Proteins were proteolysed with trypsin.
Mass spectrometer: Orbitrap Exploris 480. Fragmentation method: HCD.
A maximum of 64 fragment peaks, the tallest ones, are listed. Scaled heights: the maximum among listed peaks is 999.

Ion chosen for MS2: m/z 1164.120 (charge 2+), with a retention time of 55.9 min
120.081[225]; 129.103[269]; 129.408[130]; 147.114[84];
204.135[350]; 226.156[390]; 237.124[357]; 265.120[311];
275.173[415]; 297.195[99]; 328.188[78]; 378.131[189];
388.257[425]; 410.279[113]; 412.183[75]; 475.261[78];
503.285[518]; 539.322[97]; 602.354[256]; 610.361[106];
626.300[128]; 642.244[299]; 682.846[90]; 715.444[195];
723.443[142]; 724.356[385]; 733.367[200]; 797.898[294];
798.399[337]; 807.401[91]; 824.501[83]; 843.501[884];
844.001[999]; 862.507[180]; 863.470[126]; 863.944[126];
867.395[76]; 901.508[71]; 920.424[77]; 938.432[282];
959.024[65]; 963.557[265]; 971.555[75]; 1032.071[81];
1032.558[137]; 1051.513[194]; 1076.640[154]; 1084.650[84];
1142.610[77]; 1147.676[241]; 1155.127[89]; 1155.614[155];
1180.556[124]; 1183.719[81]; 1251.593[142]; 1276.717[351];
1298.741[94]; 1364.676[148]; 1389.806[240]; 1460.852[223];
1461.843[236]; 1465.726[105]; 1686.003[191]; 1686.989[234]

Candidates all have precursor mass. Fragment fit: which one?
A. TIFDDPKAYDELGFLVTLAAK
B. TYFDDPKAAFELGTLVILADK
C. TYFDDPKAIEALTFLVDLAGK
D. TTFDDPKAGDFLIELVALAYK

TYFDDPKAIEALTFLVDLAGK, labeled C.

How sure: 99%
Annotation: F immonium 120.081, y1-H2O 129.103, y1 147.114, y2 204.135, int(PK) 226.156, a2 237.124, b2 265.120, y3 275.173, int(PKA) 297.195, int(LVD) 328.188, int(FDD) 378.131, y4 388.257, int(PKAI) 410.279, int(FLVD) 475.261, y5 503.285, int(PKAIE) 539.322, y6 602.354, int(PKAIEA) 610.361, b11²⁺ 626.300, b5 642.244, b12²⁺ 682.846, y7 715.444, b13-H2O²⁺ 724.356, b13²⁺ 733.367, b14-H2O²⁺ 797.898, b14-H2O²⁺ M+1 798.399, y16²⁺ 843.501, y16²⁺ M+1 844.001, y8 862.507, b7 867.395, b8-H2O 920.424, b8 938.432, y9 963.557, y19²⁺ 1032.071, b9 1051.513, y10 1076.640, y11 1147.676, precursor-NH3²⁺ 1155.614, b10 1180.556, b11 1251.593, y12 1276.717, b12 1364.676, y13 1389.806, y14 1460.852, y14 M+1 1461.843, b13 1465.726, y16 1686.003